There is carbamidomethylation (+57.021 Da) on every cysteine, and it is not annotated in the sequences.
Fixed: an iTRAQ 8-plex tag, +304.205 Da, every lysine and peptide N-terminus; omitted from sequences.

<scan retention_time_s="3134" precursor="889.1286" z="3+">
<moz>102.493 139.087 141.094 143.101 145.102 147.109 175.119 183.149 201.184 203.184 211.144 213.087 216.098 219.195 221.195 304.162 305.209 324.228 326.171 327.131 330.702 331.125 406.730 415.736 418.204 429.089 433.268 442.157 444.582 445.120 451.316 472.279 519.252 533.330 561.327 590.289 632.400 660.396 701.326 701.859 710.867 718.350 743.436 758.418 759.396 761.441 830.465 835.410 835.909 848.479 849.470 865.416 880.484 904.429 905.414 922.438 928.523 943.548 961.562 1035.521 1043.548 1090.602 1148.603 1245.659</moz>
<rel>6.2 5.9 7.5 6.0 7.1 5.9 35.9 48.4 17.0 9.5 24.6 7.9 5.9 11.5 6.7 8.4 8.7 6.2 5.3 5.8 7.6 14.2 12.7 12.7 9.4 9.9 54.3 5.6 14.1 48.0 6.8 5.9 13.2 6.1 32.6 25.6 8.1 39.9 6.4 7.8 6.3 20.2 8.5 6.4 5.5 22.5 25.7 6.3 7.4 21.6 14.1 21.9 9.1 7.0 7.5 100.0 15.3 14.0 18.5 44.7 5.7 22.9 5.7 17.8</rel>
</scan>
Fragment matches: y_1+ = 175.119; PI-CO internal = 183.149; PI internal = 211.144; DP internal = 213.087; TN internal = 216.098; y_2+ = 304.162; cleaved tag = 305.209; PIL internal = 324.228; DPI internal = 326.171; NDP internal = 327.131; TND internal = 331.125; y_3+ = 418.204; b_1+ = 433.268; y_4+ = 519.252; a_2+ = 533.330; b_2+ = 561.327; y_5+ = 590.289; a_3+ = 632.400; b_3+ = 660.396; y_6-NH3+ = 701.326; y_6+ = 718.350; b_4-H2O+ = 743.436; b_4+ = 761.441; b_5-H2O+ = 830.465; b_5+ = 848.479; y_7+ = 865.416; y_8-H2O+ = 904.429; y_8-NH3+ = 905.414; y_8+ = 922.438; b_6-H2O+ = 943.548; b_6+ = 961.562; y_9+ = 1035.521; b_7+ = 1090.602; y_10+ = 1148.603; y_11+ = 1245.659
ID: QQVTSLETNDPILGFQATNER
Confidence: 0.99
Mods: only the fixed ones | Molecular formula: C107[13C]7H185N32[15N]O40 | Calculated monoisotopic mass: 2664.3662 Da | Mass error: -0.8 ppm | Backbone bonds with an ion: 18 of 20 | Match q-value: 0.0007 | Observed mass: 2664.364 Da
Looks chimeric with: QTSLDAVAQAVVDR (2+, m/z 888.99): y_7+ = 758.418; b_5+ = 849.470; y_9+ = 928.523; y_10+ = 1043.548

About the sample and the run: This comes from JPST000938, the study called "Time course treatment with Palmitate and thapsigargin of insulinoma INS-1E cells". The analysed material came from Rattus rattus. enzyme=trypsin. These are HCD spectra acquired on LTQ Orbitrap Velos.